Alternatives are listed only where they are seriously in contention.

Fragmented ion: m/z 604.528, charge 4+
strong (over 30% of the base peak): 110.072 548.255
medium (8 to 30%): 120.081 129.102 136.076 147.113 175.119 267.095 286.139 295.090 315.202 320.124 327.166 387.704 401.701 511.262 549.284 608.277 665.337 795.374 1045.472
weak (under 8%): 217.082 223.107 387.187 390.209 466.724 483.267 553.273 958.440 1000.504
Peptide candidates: {"RPGAEPGHEGSTGHSYNQYSQR": "90%"}
Formula: C100H147N35O36; Calculated mass: 2414.0748 Da; Intensity explained: 54%; Bond coverage: 9 of 21; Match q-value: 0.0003; Neutral mass: 2414.083 Da; Residues the ladder does not order: R1-E5, P6-G7, E9-H14, N17-Q18, S20-Q21
Marked peaks: 175.12 [y1 +R] | 390.21 [y3 +SQ] | 553.27 [y4 +Y] | 795.37 [y6 +NQ] | 958.44 [y7 +Y] | 1045.47 [y8 +S] | 511.26 [b5] | 665.34 [b7 +PG] | 401.70 [b8^2 +H] | 608.28 [b13-H2O^2] | 483.27 [a5] | 110.07 [Imm-H] | 136.08 [Imm-Y]

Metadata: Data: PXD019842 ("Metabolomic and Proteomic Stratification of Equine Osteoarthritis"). Sampled organism(s): Equus caballus. Sample conditions: material: synovial fluid; extract: ProteoMiner depleted. The digest was prepared with trypsin. Data were collected on Q Exactive.